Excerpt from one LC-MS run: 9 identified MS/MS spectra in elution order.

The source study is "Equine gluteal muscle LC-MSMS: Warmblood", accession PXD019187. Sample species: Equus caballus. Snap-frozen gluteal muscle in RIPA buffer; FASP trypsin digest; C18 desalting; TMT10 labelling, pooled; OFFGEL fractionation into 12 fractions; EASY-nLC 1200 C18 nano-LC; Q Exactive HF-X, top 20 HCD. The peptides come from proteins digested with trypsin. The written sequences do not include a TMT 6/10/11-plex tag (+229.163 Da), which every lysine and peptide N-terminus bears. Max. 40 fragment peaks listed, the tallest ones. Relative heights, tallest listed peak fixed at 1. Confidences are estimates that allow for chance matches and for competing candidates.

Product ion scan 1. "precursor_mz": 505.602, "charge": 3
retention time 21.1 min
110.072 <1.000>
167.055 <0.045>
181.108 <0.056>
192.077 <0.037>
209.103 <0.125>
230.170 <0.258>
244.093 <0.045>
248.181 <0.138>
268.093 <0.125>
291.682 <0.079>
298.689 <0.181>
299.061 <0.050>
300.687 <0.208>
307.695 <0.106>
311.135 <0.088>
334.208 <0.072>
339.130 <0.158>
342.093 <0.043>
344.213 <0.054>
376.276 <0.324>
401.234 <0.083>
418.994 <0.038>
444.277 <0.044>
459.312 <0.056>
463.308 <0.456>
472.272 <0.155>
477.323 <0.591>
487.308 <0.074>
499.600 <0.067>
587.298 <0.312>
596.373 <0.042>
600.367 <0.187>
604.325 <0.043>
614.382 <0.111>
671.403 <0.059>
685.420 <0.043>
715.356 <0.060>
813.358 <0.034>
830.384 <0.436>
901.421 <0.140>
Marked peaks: 376.276 y1 +K; 477.323 y2 +T; 614.382 y3 +H; 307.695 y3^2; 685.420 y4 +A; 344.213 b1 +N; 401.234 b2 +G; 472.272 b3 +A; 587.298 b4 +D; 715.356 b5 +Q; 830.384 b6 +D; 901.421 b7 +A; 459.312 y2-H2O; 596.373 y3-H2O; 298.689 y3-H2O^2; 334.208 y4-H2O^2; 813.358 b6-NH3; 444.277 a3; 499.600 parent-H2O^3; 181.108 internal-AH-CO; 209.103 internal-AH; 244.093 internal-DQ; 110.072 imm H; 230.170 cleaved tag
Putative peptide: NGADQDAHTK
Confidence in the match: secure, 99%
Share of listed intensity explained: 71% | Observed mass: 1513.784 Da

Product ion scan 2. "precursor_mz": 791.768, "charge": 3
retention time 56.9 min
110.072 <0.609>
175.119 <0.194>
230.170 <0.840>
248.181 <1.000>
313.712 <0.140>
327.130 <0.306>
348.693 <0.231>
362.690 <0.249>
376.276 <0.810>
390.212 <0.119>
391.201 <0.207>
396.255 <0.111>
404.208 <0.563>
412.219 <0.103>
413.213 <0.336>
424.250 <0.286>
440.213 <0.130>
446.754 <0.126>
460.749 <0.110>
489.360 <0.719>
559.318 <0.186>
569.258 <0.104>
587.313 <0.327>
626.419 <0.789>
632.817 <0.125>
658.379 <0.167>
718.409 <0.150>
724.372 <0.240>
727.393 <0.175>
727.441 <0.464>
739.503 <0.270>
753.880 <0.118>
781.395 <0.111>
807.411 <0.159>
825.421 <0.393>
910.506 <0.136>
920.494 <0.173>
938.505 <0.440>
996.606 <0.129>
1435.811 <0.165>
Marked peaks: 376.276 y1 +K; 489.360 y2 +L; 626.419 y3 +H; 313.712 y3^2; 739.503 y4 +L; 996.606 y6 +EQ; 1435.811 y10; 718.409 y10^2; 424.250 b2 +GH; 587.313 b3 +Y; 724.372 b4 +H; 362.690 b4^2; 825.421 b5 +T; 413.213 b5^2; 938.505 b6 +I; 632.817 b9^2 +PDN; 753.880 b11^2 +LE; 807.411 b5-H2O; 404.208 b5-H2O^2; 920.494 b6-H2O; 460.749 b6-H2O^2; 396.255 a2; 559.318 a3; 910.506 a6; 327.130 internal-PDN; 440.213 internal-IPDN; 569.258 internal-PDNLE; 110.072 imm H; 230.170 cleaved tag
Putative peptide: GHYHTIPDNLEQLHLK
Confidence in the match: secure, 99%
Share of listed intensity explained: 76% | Observed mass: 2372.282 Da

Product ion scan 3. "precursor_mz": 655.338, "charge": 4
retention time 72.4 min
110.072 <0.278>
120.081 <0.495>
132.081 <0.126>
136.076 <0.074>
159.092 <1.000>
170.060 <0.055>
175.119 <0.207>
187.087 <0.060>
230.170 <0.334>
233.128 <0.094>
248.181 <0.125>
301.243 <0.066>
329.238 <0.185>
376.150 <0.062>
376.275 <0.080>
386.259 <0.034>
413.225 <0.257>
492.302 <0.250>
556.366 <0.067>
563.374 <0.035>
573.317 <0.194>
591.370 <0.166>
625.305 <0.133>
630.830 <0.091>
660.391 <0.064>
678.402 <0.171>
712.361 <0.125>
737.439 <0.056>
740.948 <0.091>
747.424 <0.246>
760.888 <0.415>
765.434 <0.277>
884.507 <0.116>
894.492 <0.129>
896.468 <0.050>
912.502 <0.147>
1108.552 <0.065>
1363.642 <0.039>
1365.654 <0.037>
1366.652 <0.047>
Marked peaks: 175.119 y1 +R; 413.225 y3 +TH; 625.305 y5 +PD; 573.317 y7^2 +YK; 630.830 y8^2 +D; 712.361 y9^2 +Y; 760.888 y10^2 +P; 329.238 b1 +V; 492.302 b2 +Y; 591.370 b3 +V; 678.402 b4 +S; 765.434 b5 +S; 912.502 b6 +F; 660.391 b4-H2O; 747.424 b5-H2O; 894.492 b6-H2O; 301.243 a1; 563.374 a3; 737.439 a5; 884.507 a6; 376.150 internal-PYD; 896.468 internal-PYDYK; 110.072 imm H; 120.081 imm F; 136.076 imm Y; 159.092 imm W; 230.170 cleaved tag
Putative peptide: VYVSSFWPYDYKPDTHR
Confidence in the match: secure, 99%
Share of listed intensity explained: 86% | Observed mass: 2617.323 Da

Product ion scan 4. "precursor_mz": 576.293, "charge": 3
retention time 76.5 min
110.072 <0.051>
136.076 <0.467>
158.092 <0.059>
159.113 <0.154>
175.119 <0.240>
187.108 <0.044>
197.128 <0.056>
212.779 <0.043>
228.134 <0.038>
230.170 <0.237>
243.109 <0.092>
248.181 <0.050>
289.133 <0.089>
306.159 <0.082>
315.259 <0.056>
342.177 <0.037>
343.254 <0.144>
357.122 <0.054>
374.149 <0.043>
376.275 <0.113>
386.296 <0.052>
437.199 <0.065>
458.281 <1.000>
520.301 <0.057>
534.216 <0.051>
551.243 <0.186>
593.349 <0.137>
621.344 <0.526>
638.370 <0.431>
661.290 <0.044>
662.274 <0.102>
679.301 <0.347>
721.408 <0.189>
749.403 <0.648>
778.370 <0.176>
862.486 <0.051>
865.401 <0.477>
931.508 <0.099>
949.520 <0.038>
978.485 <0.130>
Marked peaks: 175.119 y1 +R; 306.159 y2 +M; 437.199 y3 +M; 551.243 y4 +N; 679.301 y5 +Q; 778.370 y6 +V; 865.401 y7 +S; 978.485 y8 +I; 343.254 b1 +L; 458.281 b2 +D; 621.344 b3 +Y; 749.403 b4 +Q; 862.486 b5 +I; 949.520 b6 +S; 158.092 y1-NH3; 289.133 y2-NH3; 534.216 y4-NH3; 662.274 y5-NH3; 931.508 b6-H2O; 315.259 a1; 593.349 a3; 721.408 a4; 159.113 internal-SV-CO; 187.108 internal-SV; 228.134 internal-VQ; 243.109 internal-QN; 342.177 internal-VQN; 374.149 internal-QNM; 136.076 imm Y; 230.170 cleaved tag
Putative peptide: LDYQISVQNMMR
Confidence in the match: secure, 99%
Share of listed intensity explained: 86% | Observed mass: 1725.857 Da

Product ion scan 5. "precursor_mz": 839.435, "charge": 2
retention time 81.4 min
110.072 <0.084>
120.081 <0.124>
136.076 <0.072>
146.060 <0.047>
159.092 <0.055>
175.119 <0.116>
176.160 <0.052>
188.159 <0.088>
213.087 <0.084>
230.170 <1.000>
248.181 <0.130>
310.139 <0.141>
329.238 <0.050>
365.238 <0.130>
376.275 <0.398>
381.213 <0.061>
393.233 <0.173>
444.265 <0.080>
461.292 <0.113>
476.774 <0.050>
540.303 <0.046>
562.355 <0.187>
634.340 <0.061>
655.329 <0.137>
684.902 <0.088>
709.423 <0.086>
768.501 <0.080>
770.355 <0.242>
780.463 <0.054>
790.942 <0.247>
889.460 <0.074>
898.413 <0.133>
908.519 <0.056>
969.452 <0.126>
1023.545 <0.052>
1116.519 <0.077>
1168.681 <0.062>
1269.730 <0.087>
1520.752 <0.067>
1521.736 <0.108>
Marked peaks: 376.275 y1 +K; 562.355 y2 +W; 709.423 y3 +F; 780.463 y4 +A; 908.519 y5 +Q; 1023.545 y6 +D; 393.233 b1 +Y; 540.303 b2 +F; 655.329 b3 +D; 770.355 b4 +D; 898.413 b5 +Q; 969.452 b6 +A; 1116.519 b7 +F; 365.238 a1; 120.081 imm F; 136.076 imm Y; 159.092 imm W; 230.170 cleaved tag
Putative peptide: YFDDQAFWK
Confidence in the match: secure, 99%
Share of listed intensity explained: 62% | Observed mass: 1676.855 Da

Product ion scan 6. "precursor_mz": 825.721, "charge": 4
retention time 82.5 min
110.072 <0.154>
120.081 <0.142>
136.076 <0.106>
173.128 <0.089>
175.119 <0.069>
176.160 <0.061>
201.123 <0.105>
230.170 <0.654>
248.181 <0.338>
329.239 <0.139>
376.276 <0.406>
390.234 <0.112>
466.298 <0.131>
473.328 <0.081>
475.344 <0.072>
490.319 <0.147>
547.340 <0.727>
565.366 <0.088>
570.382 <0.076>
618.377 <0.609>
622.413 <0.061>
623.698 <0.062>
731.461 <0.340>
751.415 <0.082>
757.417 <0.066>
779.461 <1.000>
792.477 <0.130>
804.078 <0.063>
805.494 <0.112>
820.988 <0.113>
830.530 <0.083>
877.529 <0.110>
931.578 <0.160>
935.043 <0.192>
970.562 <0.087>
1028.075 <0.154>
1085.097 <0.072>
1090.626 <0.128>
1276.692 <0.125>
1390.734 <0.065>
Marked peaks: 376.276 y1 +K; 490.319 y2 +N; 547.340 y3 +G; 618.377 y4 +A; 731.461 y5 +I; 830.530 y6 +V; 931.578 y7 +T; 329.239 b1 +V; 466.298 b2 +H; 565.366 b3 +V; 779.461 b5 +VD; 390.234 b5^2; 792.477 b12^2; 820.988 b13^2 +G; 877.529 b14^2 +L; 935.043 b15^2 +D; 623.698 b15^3; 970.562 b16^2 +A; 1028.075 b17^2 +D; 1085.097 b18^2 +N; 757.417 b19^3 +T; 1276.692 b22-NH3^2; 173.128 internal-TV-CO; 201.123 internal-TV; 110.072 imm H; 230.170 cleaved tag
Putative peptide: VHVVDPPRIILDGLDADNTVTVIAGNK
Confidence in the match: secure, 99%
Share of listed intensity explained: 81% | Observed mass: 3298.855 Da

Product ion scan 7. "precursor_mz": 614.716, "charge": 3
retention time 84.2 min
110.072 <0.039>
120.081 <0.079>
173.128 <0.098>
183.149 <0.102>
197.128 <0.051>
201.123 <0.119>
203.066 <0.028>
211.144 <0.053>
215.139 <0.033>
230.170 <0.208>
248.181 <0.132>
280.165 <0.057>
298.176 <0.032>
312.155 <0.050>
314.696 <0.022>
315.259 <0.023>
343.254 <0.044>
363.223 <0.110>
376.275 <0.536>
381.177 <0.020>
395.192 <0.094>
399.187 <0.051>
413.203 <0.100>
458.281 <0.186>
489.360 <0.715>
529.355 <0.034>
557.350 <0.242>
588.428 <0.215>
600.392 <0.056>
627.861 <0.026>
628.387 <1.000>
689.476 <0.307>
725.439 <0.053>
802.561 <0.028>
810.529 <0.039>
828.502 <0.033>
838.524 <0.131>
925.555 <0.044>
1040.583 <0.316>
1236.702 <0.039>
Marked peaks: 376.275 y1 +K; 489.360 y2 +I; 588.428 y3 +V; 689.476 y4 +T; 802.561 y5 +I; 343.254 b1 +L; 458.281 b2 +D; 557.350 b3 +V; 628.387 b4 +A; 725.439 b5 +P; 838.524 b6 +I; 925.555 b7 +S; 1040.583 b8 +D; 1236.702 b10-H2O; 315.259 a1; 529.355 a3; 600.392 a4; 810.529 a6; 173.128 internal-IS-CO; 183.149 internal-PI-CO; 197.128 internal-IT-H2O; 201.123 internal-IS; 203.066 internal-SD; 211.144 internal-PI; 215.139 internal-IT; 280.165 internal-PIS-H2O; 298.176 internal-PIS; 413.203 internal-PISD; 230.170 cleaved tag
Putative peptide: LDVAPISDITVIK
Confidence in the match: secure, 99%
Share of listed intensity explained: 88% | Observed mass: 1841.126 Da

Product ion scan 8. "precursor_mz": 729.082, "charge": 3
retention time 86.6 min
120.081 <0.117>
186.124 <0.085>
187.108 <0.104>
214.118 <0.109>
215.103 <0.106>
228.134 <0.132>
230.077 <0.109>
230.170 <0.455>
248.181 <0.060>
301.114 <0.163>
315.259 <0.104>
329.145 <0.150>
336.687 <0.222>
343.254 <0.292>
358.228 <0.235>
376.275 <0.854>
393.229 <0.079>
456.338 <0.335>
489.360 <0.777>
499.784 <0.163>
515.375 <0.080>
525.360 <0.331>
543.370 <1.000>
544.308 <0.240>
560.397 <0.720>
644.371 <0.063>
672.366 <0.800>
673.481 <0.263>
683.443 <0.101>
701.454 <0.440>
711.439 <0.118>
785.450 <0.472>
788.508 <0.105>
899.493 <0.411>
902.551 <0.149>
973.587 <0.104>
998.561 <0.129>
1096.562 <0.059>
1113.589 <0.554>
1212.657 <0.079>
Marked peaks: 376.275 y1 +K; 489.360 y2 +L; 560.397 y3 +A; 673.481 y4 +L; 788.508 y5 +D; 902.551 y6 +N; 973.587 y7 +A; 358.228 b1 +Q; 544.308 b2 +W; 672.366 b3 +Q; 785.450 b4 +I; 899.493 b5 +N; 998.561 b6 +V; 1113.589 b7 +D; 1212.657 b8 +V; 543.370 y3-NH3; 1096.562 b7-NH3; 644.371 a3; 186.124 internal-NV-CO; 187.108 internal-VD-CO; 214.118 internal-NV; 215.103 internal-VD; 228.134 internal-IN; 230.077 internal-ND; 301.114 internal-AND; 329.145 internal-NVD; 230.170 cleaved tag
Putative peptide: QWQINVDVANDLALK
Confidence in the match: secure, 99%
Share of listed intensity explained: 78% | Observed mass: 2184.224 Da

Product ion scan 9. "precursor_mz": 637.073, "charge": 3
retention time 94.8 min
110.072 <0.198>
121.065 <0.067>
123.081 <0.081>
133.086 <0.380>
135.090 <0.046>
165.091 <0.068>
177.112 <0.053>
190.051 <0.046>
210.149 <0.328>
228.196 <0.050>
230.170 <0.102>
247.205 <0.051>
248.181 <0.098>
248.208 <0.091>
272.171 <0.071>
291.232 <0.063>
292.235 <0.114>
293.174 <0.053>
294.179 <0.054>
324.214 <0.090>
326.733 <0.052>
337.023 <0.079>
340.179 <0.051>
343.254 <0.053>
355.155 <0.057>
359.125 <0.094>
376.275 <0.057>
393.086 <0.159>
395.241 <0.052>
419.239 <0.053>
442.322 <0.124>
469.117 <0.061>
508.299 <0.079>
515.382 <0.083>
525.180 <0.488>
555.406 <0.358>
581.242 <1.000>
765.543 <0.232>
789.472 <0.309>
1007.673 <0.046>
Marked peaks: 272.171 y2 +PR; 508.299 y4 +HV; 789.472 y7 +PAL; 395.241 y7^2; 343.254 b1 +L; 442.322 b2 +V; 555.406 b3 +L; 765.543 b5 +PL; 1007.673 b7 +LE; 419.239 internal-PALH; 110.072 imm H; 230.170 cleaved tag
Putative peptide: LVLPLLELPALHVPR
Confidence in the match: secure, 99%
Share of listed intensity explained: 30% | Observed mass: 1908.197 Da